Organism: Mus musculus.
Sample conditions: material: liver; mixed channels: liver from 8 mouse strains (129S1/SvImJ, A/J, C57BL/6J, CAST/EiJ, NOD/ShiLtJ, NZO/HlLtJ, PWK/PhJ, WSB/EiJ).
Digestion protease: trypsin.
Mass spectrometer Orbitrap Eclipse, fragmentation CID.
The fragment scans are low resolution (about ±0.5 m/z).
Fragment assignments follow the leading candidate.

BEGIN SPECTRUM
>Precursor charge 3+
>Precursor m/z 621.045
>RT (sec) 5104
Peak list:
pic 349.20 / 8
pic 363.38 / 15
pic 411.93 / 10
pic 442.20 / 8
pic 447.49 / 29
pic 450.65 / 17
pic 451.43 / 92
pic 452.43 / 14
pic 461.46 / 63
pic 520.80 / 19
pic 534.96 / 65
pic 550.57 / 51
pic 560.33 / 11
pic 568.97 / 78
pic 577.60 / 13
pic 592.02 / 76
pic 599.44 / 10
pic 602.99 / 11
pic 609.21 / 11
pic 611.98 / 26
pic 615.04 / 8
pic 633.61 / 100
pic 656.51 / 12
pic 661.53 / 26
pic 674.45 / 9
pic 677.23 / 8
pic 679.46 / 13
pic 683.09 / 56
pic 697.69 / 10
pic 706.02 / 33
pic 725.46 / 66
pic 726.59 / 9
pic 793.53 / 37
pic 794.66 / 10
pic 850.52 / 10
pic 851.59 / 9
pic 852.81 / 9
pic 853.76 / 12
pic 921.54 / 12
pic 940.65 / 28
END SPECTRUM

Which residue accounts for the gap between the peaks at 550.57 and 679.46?
That is a gap of 128.89, so it matches threonine (T) with formylation (residue mass 129.04).

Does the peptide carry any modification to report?
Yes, it carries a TMTpro tag on the N-terminus, formylation on T9 and a TMTpro tag on K11.

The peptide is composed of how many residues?
Residues: 11.

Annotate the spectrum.
451.43 (y1 +K[TMTpro]); 550.57 (y2 +V); 679.46 (y3 +T[Formyl]); 793.53 (y4 +N); 940.65 (y5 +F); 520.80 (y6²⁺ +V); 568.97 (y7²⁺ +P); 442.20 (b1 +[TMTpro]-H); 725.46 (b4 +LGL); 363.38 (b4²⁺); 411.93 (b5²⁺ +P); 921.54 (b6 +V); 461.46 (b6²⁺); 534.96 (b7²⁺ +F); 592.02 (b8²⁺ +N); 656.51 (b9²⁺ +T[Formyl]); 706.02 (b10²⁺ +V); 661.53 (y3-H2O); 452.43 (y1 M+1); 726.59 (b4 M+1); 794.66 (y4 M+1)

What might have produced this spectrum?
[TMTpro]-HLGLPVFNT[Formyl]VK[TMTpro]
Reliability: fairly high
Could also be: none close

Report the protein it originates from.
Succinate--CoA ligase [ADP/GDP-forming] subunit alpha, mitochondrial (Suclg1, Q9WUM5), residues 95 to 105.

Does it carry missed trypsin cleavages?
No.

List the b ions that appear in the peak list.
b1, b4, b5, b6, b7, b8, b9 and b10.

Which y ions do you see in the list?
y1, y2, y3, y4, y5, y6 and y7.